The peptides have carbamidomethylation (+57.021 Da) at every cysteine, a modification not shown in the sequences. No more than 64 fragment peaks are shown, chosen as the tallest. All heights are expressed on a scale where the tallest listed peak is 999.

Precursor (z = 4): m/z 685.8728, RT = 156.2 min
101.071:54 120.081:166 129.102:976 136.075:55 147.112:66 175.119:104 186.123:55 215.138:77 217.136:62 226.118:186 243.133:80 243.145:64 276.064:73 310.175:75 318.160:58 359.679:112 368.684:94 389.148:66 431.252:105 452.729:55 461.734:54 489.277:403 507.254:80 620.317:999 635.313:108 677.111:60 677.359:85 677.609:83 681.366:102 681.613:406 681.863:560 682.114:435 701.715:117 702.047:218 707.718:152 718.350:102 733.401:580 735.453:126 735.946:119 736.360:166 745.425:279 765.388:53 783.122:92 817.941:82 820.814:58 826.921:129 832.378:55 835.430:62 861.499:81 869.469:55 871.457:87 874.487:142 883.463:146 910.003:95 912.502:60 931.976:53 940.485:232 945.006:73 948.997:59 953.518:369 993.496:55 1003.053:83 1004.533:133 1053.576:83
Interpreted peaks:
y_1 +R	175.119
y_4 +SNL	489.277
y_5 +M	620.317
y_6 +L	733.401
y_7 +K	861.499
y_7^2	431.252
y_13^2	817.941
y_14^2 +L	874.487
y_15^2 +A	910.003
y_16^2 +S	953.518
y_17^2 +V	1003.053
y_18^2 +T	1053.576
y_23^3	871.457
b_2 +KG	186.123
b_5 +SSF	507.254
b_6 +Q	635.313
b_6^2	318.160
b_7 +T	736.360
b_7^2	368.684
b_8 +V	835.430
b_9^2 +S	461.734
b_10 +A	993.496
b_15^2	826.921
b_16^2 +L	883.463
b_17^2 +N	940.485
b_18^2 +K	1004.533
b_19^3 +L	707.718
y_16-NH3^2	945.006
b_7-H2O	718.350
b_7-H2O^2	359.679
b_9-H2O^2	452.729
b_17-NH3^2	931.976
precursor-H2O^4	681.366
precursor-NH3^4	681.613
int. NK	243.145
Imm-Q	101.071
Imm-F	120.081
precursor-NH3^4 M+1	681.863
precursor-NH3^4 M+2	682.114
What it could be:
  KGSSFQTVSALFRENLNKLMSNLR (very high)
Mods: none
Molecular formula: C119H198N36O36S
Calculated monoisotopic mass: 2739.4490 Da
Matched intensity: 68%
Protein match: Myosin-3 (MYH3, P11055)
Organism: Homo sapiens
Neutral mass: 2739.462 Da
Stretches of unproven order: S3-F5, F12-N15, S21-L23

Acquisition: The sample under study is from Homo sapiens. Enzyme: trypsin. The method of fragmentation was HCD.